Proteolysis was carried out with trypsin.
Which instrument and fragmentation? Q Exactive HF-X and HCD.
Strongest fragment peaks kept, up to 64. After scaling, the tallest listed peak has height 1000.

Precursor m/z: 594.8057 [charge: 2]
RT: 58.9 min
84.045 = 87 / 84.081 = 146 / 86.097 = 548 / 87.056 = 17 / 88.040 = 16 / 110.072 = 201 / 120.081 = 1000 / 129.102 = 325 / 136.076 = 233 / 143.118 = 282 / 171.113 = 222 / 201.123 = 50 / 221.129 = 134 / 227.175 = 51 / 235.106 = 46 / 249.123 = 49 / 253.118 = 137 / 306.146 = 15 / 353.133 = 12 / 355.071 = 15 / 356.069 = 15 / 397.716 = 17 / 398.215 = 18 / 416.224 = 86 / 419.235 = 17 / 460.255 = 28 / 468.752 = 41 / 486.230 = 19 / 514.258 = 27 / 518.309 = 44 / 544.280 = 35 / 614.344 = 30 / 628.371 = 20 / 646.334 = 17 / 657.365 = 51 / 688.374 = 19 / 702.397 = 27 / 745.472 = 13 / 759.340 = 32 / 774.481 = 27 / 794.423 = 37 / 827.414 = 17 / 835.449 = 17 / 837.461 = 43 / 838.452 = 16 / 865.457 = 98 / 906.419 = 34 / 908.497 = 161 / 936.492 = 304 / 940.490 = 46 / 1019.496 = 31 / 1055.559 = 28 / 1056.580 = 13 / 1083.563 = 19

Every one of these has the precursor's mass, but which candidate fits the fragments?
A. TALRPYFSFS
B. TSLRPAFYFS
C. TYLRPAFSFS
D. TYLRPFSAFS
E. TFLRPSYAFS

Option: E; peptide: TFLRPSYAFS. b and y ions matched: 6 for A, 5 for B, 6 for C, 6 for D and 10 for E.

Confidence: 99%
Annotated peaks: 253.118 [y2], 940.490 [y8], 544.280 [y9²⁺], 249.123 [b2], 518.309 [b4], 702.397 [b6], 865.457 [b7], 936.492 [b8], 468.752 [b8²⁺], 1083.563 [b9], 88.040 [y1-H2O], 235.106 [y2-H2O], 306.146 [y3-H2O], 221.129 [a2], 837.461 [a7], 908.497 [a8], 86.097 [imm L/I], 120.081 [imm F], 136.076 [imm Y]